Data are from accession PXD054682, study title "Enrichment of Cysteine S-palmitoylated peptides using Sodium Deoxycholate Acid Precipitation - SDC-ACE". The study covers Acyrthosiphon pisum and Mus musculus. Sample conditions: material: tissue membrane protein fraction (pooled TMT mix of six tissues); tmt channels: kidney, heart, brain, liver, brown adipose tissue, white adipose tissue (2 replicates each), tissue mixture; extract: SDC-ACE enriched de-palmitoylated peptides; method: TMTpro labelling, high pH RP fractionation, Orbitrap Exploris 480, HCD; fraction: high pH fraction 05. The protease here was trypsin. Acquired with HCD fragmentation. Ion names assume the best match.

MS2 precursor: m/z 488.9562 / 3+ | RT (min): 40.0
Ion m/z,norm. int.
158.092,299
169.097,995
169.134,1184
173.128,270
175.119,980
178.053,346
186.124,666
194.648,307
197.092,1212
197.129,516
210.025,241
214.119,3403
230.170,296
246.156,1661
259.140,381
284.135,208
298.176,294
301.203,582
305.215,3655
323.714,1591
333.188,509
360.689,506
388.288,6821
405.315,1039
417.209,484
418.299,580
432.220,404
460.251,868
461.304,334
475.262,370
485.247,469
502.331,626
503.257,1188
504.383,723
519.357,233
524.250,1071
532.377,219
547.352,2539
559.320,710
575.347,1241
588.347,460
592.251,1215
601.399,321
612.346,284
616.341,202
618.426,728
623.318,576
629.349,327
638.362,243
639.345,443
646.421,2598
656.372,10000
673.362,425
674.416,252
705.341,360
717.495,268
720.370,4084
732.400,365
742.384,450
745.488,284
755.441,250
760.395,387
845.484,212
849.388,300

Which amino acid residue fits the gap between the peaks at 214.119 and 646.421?
A difference of 432.302 is observed; it matches lysine (K) with a TMTpro tag, residue mass 432.302.

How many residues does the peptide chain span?
A total of 10 residues.

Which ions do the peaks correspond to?
656.372 y6-64, 720.370 y6, 305.215 cleaved tag, 214.119 b2, 646.421 b3, 323.714 b3^2, 197.092 b2-17, 524.250 y4, 175.119 y1, 460.251 y4-64, 618.426 a3, 559.320 y5-64, 186.124 a2, 623.318 y5, 360.689 y6^2, 259.140 y2-17, 158.092 y1-17, 298.176 PVT internal, 745.488 b4, 717.495 a4, 755.441 y7-64

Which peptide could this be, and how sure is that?
  VNK(tmtpro)VPVTM(ox)TR [very high]

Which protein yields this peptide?
Titin (Ttn, A2ASS6, Mus musculus), residues 31770 to 31779.